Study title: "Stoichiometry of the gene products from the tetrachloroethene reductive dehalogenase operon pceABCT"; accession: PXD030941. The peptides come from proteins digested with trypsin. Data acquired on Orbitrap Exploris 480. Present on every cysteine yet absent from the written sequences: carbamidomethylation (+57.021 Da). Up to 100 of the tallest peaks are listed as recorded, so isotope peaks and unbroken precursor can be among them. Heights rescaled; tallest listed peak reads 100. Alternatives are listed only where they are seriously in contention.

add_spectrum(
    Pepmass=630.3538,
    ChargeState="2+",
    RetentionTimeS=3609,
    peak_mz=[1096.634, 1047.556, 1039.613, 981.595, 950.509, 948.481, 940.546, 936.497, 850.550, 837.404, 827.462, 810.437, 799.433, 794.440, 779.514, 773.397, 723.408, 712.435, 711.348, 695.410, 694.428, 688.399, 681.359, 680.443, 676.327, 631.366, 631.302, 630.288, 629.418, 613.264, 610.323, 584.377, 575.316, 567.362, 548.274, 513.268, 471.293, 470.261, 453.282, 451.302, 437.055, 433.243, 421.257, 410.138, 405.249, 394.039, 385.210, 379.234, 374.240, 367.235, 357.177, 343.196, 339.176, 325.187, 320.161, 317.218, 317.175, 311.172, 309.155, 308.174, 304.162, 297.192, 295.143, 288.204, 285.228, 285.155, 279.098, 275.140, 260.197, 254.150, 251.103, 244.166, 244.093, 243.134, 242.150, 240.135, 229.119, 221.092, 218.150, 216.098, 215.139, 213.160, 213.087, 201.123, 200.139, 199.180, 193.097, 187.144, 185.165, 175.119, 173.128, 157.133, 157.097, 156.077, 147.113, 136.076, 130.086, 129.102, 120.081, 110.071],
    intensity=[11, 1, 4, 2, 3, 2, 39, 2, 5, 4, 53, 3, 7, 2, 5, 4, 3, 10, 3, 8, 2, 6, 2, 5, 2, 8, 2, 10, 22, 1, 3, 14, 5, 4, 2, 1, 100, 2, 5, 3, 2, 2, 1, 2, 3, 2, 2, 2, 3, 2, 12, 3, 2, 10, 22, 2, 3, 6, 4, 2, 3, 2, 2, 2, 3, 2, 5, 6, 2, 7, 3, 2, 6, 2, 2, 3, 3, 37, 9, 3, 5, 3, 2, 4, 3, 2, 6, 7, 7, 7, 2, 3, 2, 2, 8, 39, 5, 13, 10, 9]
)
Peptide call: YGVIDQIPGVAK (99%)
Mods: none
Elemental formula: C58H94N14O17
Precursor error: +0.7 ppm
Peptide ends: one end was not made by the enzyme
Annotated peaks: 147.113 -> y(1)+, 218.150 -> y(2)+, 317.218 -> y(3)+, 374.240 -> y(4)+, 471.293 -> y(5)+, 584.377 -> y(6)+, 712.435 -> y(7)+, 827.462 -> y(8)+, 940.546 -> y(9)+, 1039.613 -> y(10)+, 1096.634 -> y(11)+, 221.092 -> b(2)+, 320.161 -> b(3)+, 433.243 -> b(4)+, 548.274 -> b(5)+, 676.327 -> b(6)+, 129.102 -> y(1)-H2O+, 130.086 -> y(1)-NH3+, 200.139 -> y(2)-H2O+, 201.123 -> y(2)-NH3+, 695.410 -> y(7)-NH3+, 810.437 -> y(8)-NH3+, 193.097 -> a(2)+, 405.249 -> a(4)+, 157.097 -> internal-GV, 185.165 -> internal-VI-CO, 213.160 -> internal-VI, 216.098 -> internal-DQ-CO, 229.119 -> internal-ID, 242.150 -> internal-QI, 244.093 -> internal-DQ, 254.150 -> internal-PGV, 325.187 -> internal-PGVA, 357.177 -> internal-IDQ, 367.235 -> internal-IPGV, 385.210 -> internal-GVID, 470.261 -> internal-IDQI, 136.076 -> imm(Y)